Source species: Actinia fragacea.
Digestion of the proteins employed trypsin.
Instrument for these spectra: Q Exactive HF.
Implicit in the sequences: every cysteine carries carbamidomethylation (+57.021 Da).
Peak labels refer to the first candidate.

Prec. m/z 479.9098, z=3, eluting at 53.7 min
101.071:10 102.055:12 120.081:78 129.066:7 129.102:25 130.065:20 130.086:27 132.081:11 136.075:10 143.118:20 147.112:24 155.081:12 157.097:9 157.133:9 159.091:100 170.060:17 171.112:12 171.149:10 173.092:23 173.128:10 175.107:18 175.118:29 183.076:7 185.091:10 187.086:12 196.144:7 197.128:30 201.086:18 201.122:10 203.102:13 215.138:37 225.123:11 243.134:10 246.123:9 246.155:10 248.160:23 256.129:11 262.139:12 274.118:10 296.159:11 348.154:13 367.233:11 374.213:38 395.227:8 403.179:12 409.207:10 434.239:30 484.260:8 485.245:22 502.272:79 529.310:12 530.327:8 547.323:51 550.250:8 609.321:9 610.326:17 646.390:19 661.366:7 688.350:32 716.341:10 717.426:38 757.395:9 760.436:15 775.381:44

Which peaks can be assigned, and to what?
175.118 [y1 +R], 246.155 [y2 +A], 374.213 [y3 +Q], 502.272 [y4 +Q], 688.350 [y5 +W], 775.381 [y6 +S], 203.102 [b2 +TT], 403.179 [b4 +AE], 550.250 [b5 +F], 484.260 [y4-H2O], 485.245 [y4-NH3], 185.091 [b2-H2O], 256.129 [b3-H2O], 175.107 [a2], 155.081 [internal-TA-H2O], 173.092 [internal-TA], 173.128 [internal-LS-CO], 183.076 [internal-AE-H2O], 201.086 [internal-AE], 201.122 [internal-LS], 246.123 [internal-SW-CO], 274.118 [internal-SW], 348.154 [internal-AEF], 101.071 [Q immonium], 102.055 [E immonium], 120.081 [F immonium], 159.091 [W immonium]

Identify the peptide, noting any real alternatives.
TTAEFLSWQQAR (confident, 99%)

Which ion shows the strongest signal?
The annotation at m/z 159.091 is W immonium, which stands for the immonium ion of tryptophan.